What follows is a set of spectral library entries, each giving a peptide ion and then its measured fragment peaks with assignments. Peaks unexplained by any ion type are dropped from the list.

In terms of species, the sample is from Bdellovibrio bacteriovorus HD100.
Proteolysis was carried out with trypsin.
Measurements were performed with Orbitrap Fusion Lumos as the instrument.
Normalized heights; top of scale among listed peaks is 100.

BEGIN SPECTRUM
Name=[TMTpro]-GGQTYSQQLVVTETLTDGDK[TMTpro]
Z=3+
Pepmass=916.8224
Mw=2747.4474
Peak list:
[136.075,19] Imm-Y,
[201.123,7] internal VT,
[216.097,16] internal SQ,
[231.097,5] internal TE,
[242.149,5] internal QL,
[257.124,16] internal QQ,
[305.213,8] cleaved tag,
[314.134,12] internal TET-H2O,
[332.144,6] internal TET,
[341.217,7] internal QLV,
[344.156,27] internal SQQ,
[451.319,63] y1,
[547.315,28] b3,
[566.344,20] y2,
[623.367,87] y3,
[630.352,15] b4-H2O,
[648.363,61] b4,
[738.393,60] y4,
[783.433,10] a5,
[793.416,9] b5-H2O,
[811.426,100] b5,
[821.429,13] y5-H2O,
[839.441,98] y5,
[880.448,10] b6-H2O,
[898.456,48] b6,
[934.516,5] y6-H2O,
[952.525,28] y6,
[1008.504,10] b7-H2O,
[1026.516,39] b7,
[1035.565,6] y7-H2O,
[1053.570,25] y7,
[1154.573,41] b8,
[1164.609,6] y8-H2O,
[1182.619,11] y8,
[1265.651,8] y9-H2O,
[1267.657,29] b9,
[1283.661,19] y9,
[1364.718,6] y10-H2O,
[1366.726,24] b10,
[1382.733,13] y10,
[1465.788,8] b11,
[1481.797,4] y11
END SPECTRUM
Conf.: high

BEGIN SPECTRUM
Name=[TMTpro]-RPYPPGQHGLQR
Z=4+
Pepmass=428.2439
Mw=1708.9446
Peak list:
[110.071,64] Imm-H,
[175.119,19] y1,
[231.162,7] b1(2+),
[271.176,6] b2-NH3(2+),
[286.149,9] y2-NH3,
[303.176,8] y2,
[305.674,20] y5(2+),
[361.219,34] b3(2+),
[409.746,14] b4(2+),
[473.283,100] y4,
[486.784,34] b6(2+),
[550.812,42] b7(2+),
[610.341,24] y5,
[721.369,3] y6-NH3,
[778.393,3] y7-NH3,
[795.425,4] y7,
[875.449,4] y8-NH3,
[892.474,7] y8,
[972.556,5] b6
END SPECTRUM
Conf.: high

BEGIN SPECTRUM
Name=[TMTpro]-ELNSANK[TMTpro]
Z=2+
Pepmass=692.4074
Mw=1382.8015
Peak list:
[305.214,51] cleaved tag,
[406.264,16] a1,
[434.256,66] b1,
[451.319,79] y1,
[547.341,27] b2,
[565.364,32] y2,
[618.386,53] y3-H2O,
[619.378,100] y3-NH3,
[661.382,34] b3,
[683.895,33] prec-NH3(2+),
[720.421,11] a4,
[723.435,34] y4,
[748.416,25] b4,
[791.455,8] a5,
[801.440,9] b5-H2O,
[819.460,27] b5,
[837.474,43] y5,
[933.500,35] b6,
[950.558,31] y6
END SPECTRUM
Conf.: high